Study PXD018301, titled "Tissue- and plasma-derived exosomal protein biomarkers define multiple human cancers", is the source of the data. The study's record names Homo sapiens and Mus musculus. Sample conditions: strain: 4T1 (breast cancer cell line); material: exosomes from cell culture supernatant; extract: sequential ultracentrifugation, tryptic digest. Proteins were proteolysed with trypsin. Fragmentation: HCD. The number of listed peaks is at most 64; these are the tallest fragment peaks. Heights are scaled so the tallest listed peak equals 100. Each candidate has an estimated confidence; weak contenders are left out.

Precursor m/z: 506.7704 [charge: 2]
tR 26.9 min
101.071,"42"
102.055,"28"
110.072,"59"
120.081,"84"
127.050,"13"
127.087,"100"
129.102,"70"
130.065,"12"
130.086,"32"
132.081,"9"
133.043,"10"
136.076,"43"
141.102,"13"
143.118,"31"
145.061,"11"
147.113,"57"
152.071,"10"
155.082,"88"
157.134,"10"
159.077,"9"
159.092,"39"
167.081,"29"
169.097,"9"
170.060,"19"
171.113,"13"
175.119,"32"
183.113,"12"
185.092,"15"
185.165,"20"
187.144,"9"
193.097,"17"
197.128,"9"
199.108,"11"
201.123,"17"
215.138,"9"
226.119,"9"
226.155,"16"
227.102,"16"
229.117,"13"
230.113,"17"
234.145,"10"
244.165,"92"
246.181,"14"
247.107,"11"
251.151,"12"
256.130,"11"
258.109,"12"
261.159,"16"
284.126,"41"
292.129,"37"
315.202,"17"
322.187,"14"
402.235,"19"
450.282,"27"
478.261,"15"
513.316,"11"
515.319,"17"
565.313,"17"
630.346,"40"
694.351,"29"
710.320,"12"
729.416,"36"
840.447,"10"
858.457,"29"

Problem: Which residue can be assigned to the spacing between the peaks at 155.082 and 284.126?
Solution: The gap equals 129.044 and corresponds to glutamate (E), which has a residue mass of 129.043.

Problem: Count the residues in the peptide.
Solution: Residue count: 10.

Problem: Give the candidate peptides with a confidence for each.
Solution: GPEVDISAPK
Reliability: confident

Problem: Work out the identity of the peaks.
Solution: 147.113: y1 | 244.165: y2 | 315.202: y3 | 402.235: y4 | 515.319: y5 | 630.346: y6 | 729.416: y7 | 858.457: y8 | 478.261: y9²⁺ | 155.082: b2 | 284.126: b3 | 129.102: y1-H2O | 130.086: y1-NH3 | 226.155: y2-H2O | 840.447: y8-H2O | 127.087: a2 | 256.130: a3 | 102.055: E immonium

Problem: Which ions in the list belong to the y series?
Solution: y1, y2, y3, y4, y5, y6, y7, y8 and y9.

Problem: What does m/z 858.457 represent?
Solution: It is y8 at m/z 858.457: the last 8 residues (EVDISAPK), charge 1+.